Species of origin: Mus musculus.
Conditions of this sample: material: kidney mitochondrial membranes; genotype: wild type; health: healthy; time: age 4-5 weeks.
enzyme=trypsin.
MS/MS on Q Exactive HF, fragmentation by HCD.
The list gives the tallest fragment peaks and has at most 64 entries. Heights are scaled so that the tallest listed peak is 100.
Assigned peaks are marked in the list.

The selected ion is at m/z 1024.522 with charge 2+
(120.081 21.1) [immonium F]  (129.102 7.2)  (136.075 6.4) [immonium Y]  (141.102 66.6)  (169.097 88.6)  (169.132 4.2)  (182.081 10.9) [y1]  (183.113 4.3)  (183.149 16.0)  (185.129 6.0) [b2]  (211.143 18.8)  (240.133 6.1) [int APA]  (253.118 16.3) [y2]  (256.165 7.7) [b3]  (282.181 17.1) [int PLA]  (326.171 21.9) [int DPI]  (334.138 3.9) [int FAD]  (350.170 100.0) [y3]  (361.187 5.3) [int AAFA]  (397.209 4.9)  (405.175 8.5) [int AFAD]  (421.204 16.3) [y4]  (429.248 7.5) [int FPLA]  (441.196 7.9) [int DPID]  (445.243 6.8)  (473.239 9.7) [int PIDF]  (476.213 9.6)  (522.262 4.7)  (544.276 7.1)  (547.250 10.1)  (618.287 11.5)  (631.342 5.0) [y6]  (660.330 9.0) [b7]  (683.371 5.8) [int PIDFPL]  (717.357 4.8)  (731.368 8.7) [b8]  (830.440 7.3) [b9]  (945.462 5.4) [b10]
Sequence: IAAFADAAVDPIDFPLAPAY
Certainty: firm, 99%
Modified residues: none; Calculated mass: 2047.0302 Da; Share of listed intensity explained: 54%; Backbone bonds with an ion: 11 of 19; Species: Mus musculus; Order not fixed by the main ion series: I1-A2, F4-A7, P11-F14, P15-L16